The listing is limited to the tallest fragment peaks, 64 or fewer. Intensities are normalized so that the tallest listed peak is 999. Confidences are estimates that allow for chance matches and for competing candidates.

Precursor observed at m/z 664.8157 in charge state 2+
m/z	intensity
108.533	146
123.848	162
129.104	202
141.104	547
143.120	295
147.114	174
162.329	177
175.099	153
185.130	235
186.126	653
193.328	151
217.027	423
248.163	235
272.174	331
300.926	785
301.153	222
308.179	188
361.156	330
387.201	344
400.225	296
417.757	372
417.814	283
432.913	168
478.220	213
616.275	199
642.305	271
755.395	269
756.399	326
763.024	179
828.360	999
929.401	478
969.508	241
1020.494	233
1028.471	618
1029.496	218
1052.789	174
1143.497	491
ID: [+57.0215]-KDVTPDNDDRP (0.80); K[+57.0215]DVTPDNDDRP (0.10)
Same sequence; the site is what is uncertain.
Precursor neutral mass: 1327.617 Da
Identified fragments under the best match:
108.533	146	?
123.848	162	?
129.104	202	?
141.104	547	?
143.120	295	?
147.114	174	?
162.329	177	?
175.099	153	?
185.130	235	?
186.126	653	b_1
193.328	151	?
217.027	423	?
248.163	235	?
272.174	331	y_2
300.926	785	?
301.153	222	b_2
308.179	188	?
361.156	330	?
387.201	344	y_3
400.225	296	b_3
417.757	372	?
417.814	283	?
432.913	168	?
478.220	213	?
616.275	199	y_5
642.305	271	?
755.395	269	?
756.399	326	?
763.024	179	?
828.360	999	y_7
929.401	478	y_8
969.508	241	?
1020.494	233	?
1028.471	618	y_9
1029.496	218	?
1052.789	174	?
1143.497	491	y_10

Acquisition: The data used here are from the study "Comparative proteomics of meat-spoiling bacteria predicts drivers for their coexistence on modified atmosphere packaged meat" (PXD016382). Conditions of this sample: material: bacterial cells; medium: meat simulation medium; time: exponential growth phase. For digestion, trypsin was used. Fragmentation: HCD; instrument: Q Exactive HF-X.